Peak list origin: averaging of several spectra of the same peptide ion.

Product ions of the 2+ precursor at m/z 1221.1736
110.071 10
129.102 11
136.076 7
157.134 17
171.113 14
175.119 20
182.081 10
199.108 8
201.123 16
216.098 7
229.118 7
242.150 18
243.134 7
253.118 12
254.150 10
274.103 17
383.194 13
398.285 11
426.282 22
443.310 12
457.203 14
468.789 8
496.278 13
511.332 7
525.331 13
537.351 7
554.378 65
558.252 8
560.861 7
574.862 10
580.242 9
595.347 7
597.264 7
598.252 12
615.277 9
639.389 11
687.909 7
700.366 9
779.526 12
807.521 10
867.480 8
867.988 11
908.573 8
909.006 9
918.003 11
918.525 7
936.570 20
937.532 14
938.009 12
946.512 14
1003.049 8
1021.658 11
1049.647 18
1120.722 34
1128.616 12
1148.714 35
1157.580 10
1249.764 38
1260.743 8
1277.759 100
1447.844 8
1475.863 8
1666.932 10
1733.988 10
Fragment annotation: 1277.759 b12; 554.378 b5; 1249.764 a12; 1148.714 b11; 1120.722 a11; 426.282 b4; 936.570 b9; 242.150 int. GIA; 1049.647 b10; 201.123 int. VE-CO; 171.113 int. GI; 457.203 int. PTSGN; 946.512 b19²⁺; 496.278 int. PGVEL; 383.194 int. PGVE; 938.009 b19-NH3²⁺; 253.118 y2; 779.526 a8; 867.988 b17²⁺ 13C; 639.389 b12²⁺; 398.285 a4; 1021.658 a10; 918.003 b18²⁺; 254.150 int. PGV; 182.081 y1; 807.521 b8; 909.006 b18-H2O²⁺; 1260.743 b12-NH3; 1475.863 b14; 867.480 b17²⁺; 908.573 a9; 558.252 int. PTSGNT; 199.108 int. PT; 1003.049 b20²⁺; 595.347 int. PGVELV; 216.098 int. NT; 537.351 b5-NH3; 229.118 int. VE; 136.076 imm Y; 687.909 b13²⁺; 243.134 int. EL
Call: RGVLKPGVELVEPTSGNTGIALAY
Probability: 99%
Modifications: none; Molecular formula: C109H181N29O34; Bonds covered: 15 of 23; Organism: Escherichia coli

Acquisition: Species: Escherichia coli. Peptide fragmentation: HCD.